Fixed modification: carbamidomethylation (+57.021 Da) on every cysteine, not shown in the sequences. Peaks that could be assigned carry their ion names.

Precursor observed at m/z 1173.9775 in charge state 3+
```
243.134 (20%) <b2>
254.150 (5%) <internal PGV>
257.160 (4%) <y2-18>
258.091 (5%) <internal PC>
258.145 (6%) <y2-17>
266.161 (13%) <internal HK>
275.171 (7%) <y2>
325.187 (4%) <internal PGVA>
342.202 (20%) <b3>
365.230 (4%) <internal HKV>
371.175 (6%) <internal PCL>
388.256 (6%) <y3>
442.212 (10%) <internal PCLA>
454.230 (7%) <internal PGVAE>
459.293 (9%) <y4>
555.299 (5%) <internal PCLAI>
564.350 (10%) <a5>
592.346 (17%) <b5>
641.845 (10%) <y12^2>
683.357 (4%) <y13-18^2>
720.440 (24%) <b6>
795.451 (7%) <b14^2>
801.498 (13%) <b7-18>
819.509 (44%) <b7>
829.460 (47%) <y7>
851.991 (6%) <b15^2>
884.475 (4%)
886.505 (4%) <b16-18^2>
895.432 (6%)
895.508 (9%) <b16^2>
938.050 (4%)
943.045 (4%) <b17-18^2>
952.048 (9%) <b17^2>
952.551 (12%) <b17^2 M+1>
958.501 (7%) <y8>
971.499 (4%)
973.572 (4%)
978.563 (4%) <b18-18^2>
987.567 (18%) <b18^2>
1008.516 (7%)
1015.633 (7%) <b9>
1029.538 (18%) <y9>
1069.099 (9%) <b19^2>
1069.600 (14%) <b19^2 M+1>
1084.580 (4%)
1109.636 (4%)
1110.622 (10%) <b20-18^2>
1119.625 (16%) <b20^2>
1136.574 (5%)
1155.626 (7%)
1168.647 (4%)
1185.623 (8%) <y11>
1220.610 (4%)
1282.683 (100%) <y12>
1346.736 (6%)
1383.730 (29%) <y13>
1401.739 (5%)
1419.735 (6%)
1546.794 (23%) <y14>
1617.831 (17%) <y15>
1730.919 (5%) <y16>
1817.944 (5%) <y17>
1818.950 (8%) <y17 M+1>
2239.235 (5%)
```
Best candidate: IEVIHKVPVSTKEELSLAYTPGVAEPCLAIQK [99%]
Modifications: only the fixed ones
Chemical formula: C159H263N39O48S
Precursor error: +1.4 ppm
Taxon: Acetivibrio thermocellus
Measured neutral mass: 3518.911 Da

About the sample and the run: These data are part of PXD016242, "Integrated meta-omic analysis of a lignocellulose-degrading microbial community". Digestion protease: trypsin. Fragmentation by HCD; spectra measured on Q Exactive.